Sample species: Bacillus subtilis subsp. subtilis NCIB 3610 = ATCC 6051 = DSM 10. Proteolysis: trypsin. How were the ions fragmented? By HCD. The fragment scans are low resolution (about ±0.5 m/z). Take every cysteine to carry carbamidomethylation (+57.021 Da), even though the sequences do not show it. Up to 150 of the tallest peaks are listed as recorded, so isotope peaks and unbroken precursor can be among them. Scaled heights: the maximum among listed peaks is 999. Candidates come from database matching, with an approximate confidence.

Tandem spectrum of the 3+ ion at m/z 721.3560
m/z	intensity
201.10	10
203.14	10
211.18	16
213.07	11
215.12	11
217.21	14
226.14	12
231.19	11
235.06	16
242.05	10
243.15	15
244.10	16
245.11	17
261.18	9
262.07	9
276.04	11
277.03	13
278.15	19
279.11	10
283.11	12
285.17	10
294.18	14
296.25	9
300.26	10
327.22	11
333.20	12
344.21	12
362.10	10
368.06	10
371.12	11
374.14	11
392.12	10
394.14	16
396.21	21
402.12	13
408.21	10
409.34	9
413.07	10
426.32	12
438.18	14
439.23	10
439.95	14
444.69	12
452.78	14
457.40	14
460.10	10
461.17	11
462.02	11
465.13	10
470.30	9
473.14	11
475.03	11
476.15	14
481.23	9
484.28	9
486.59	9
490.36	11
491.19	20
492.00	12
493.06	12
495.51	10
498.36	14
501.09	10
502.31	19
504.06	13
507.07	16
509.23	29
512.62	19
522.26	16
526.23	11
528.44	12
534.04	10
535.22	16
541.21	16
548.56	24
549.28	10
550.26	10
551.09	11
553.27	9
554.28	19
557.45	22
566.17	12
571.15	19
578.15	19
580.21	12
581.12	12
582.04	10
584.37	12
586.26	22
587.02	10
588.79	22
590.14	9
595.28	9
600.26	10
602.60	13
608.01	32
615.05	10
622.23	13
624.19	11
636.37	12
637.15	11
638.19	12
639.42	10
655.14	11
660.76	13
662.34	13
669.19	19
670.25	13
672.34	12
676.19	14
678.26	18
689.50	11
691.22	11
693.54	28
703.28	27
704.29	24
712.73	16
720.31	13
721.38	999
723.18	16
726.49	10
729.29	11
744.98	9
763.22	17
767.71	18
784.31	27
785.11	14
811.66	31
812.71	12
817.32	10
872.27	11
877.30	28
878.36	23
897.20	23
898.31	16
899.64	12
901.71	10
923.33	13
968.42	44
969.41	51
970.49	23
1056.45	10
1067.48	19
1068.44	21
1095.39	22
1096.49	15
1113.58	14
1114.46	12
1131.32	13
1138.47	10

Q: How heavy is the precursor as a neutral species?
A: 2161.046 Da [(m/z − 1.00728) × 3].

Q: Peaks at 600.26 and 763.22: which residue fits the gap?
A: Difference 162.96, in line with tyrosine (Y) (residue mass 163.06).

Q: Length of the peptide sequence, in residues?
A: 19 amino acid residues.

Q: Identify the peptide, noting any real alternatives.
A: KDGTPTYNFAVAIDDYLMK
P(correct): 99%
Lower-ranked matches: none found

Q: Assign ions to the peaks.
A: y8 968.42, b8 877.30, y6 784.31, b10 1095.39, y4 554.28, b9++ 512.62, y9 1067.48, y2 278.15, y5 669.19, b7 763.22, b2 244.10, b10 M+1 1096.49, b4 402.12, b3-H2O 283.11, y10 1138.47, b6 600.26, b5-H2O 481.23